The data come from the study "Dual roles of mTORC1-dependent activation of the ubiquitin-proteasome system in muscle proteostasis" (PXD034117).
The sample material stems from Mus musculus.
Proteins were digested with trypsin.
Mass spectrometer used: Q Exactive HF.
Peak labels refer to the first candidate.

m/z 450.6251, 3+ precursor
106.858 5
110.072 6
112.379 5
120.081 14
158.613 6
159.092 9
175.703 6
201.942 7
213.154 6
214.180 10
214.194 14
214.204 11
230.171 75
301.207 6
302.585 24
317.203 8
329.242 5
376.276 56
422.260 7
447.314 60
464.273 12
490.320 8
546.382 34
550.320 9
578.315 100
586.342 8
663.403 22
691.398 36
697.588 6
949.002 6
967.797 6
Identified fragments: 376.276 y_1 +K[+229.1629], 447.314 y_2 +A, 546.382 y_3 +V, 317.203 b_1 +[+229.1629]-S, 464.273 b_2 +F, 578.315 b_3 +N, 691.398 b_4 +L, 550.320 a_3, 663.403 a_4, 120.081 imm(F), 230.171 whole tag
Top hit: [+229.1629]-SFNLIVAK[+229.1629], 0.99
Modified residues: a TMT 6/10/11-plex tag on the N-terminus and a TMT 6/10/11-plex tag on K8; Elemental formula: C58[13C]8H110N12[15N]2O15; Monoisotopic mass: 1348.8484 Da; Share of listed intensity explained: 72%; Organism: Mus musculus; Order taken from the database: none